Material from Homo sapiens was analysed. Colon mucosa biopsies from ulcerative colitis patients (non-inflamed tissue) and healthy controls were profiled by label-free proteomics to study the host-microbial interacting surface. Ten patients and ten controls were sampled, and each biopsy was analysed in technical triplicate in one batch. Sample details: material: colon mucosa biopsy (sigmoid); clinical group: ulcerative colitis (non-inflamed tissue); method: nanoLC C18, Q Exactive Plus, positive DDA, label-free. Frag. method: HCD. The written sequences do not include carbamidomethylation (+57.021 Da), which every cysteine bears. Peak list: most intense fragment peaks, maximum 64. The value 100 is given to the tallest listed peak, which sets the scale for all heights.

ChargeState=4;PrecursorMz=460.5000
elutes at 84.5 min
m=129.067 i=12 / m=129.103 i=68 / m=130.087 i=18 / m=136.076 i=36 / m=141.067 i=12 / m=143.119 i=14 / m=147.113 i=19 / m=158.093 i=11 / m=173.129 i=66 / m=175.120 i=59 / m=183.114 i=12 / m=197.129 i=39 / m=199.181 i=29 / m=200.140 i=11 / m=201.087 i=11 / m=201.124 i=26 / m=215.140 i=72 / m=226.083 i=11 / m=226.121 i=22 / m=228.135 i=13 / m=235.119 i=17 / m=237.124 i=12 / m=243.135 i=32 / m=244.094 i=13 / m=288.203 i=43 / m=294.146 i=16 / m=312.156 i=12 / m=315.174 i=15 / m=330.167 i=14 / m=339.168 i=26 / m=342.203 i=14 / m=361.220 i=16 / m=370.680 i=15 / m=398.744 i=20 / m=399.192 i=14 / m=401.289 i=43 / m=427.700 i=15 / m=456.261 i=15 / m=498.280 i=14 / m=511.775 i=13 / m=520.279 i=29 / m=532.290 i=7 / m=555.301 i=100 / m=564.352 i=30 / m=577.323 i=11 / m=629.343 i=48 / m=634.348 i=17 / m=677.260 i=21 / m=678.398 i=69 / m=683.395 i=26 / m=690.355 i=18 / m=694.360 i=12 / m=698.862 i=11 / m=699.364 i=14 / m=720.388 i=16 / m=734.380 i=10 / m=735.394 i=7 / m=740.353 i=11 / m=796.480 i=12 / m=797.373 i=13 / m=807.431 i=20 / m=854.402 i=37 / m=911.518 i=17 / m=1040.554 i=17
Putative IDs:
1. IESIENLEDLKGHSVR - 99%
PTMs: none; Formula: C78H131N23O28; Cleavages seen: 13 of 15; Protein match: DNA replication licensing factor MCM2 (MCM2, P49736); Protein positions: 168-183; Taxon: Homo sapiens; Neutral mass: 1837.971 Da
Peak annotations: 158.093: y1-NH3, 175.120: y1, 215.140: a2, 243.135: b2, 312.156: b3-H2O, 330.167: b3, 342.203: y6^2+, 361.220: y3, 398.744: y7^2+, 456.261: y8^2+, 498.280: y4, 511.775: y9-H2O^2+, 555.301: y5, 577.323: y10^2+, 634.348: y11^2+, 683.395: y6, 690.355: y12-NH3^2+, 698.862: y12^2+, 699.364: y12^2+ isotope, 796.480: y7, 911.518: y8, 1040.554: y9